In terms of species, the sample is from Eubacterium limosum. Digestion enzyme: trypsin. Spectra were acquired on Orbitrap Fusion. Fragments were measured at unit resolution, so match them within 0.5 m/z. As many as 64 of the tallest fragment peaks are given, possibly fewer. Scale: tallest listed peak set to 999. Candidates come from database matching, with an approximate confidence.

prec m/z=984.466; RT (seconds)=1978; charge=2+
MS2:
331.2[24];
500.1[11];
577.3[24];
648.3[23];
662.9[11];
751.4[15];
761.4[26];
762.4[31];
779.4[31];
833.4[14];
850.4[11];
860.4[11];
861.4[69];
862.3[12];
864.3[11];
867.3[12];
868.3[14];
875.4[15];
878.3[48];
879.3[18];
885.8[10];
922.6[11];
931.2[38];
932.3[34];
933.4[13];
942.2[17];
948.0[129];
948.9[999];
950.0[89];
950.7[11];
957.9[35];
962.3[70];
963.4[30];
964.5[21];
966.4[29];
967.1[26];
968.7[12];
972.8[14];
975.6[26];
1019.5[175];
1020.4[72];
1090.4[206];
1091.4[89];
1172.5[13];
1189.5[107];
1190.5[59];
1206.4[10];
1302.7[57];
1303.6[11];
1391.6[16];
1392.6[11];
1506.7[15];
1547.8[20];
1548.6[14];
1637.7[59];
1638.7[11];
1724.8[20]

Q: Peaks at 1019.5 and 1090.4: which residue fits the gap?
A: gap=70.9; residue=alanine (A); residue mass=71.0

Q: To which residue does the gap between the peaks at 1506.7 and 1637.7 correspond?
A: Gap 131.0: methionine (M), residue mass 131.0.

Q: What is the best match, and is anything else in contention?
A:
1. AYGENMLVAGSNLADMSPK, confident, 99%

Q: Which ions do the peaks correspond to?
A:
- y3, 331.2
- y5, 577.3
- y8, 875.4
- y9, 962.3
- y10, 1019.5
- y11, 1090.4
- y18++, 948.9
- b7, 779.4
- b8, 878.3
- b14, 1391.6
- b15, 1506.7
- b16, 1637.7
- b7-NH3, 762.4
- b8-NH3, 861.4
- y12 or b12-H2O, 1189.5
- p-H2O++, 975.6
- b8-NH3 13C, 862.3
- b8 13C, 879.3
- y9 13C, 963.4
- y10 13C, 1020.4
- y11 13C, 1091.4
- b14 13C, 1392.6
- b16 13C, 1638.7

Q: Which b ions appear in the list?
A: b7, b8, b14, b15 and b16.

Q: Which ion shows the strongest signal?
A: What appears at m/z 948.9 is y18++, namely the last 18 residues (YGENMLVAGSNLADMSPK), charge 2+.

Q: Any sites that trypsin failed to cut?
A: No missed sites.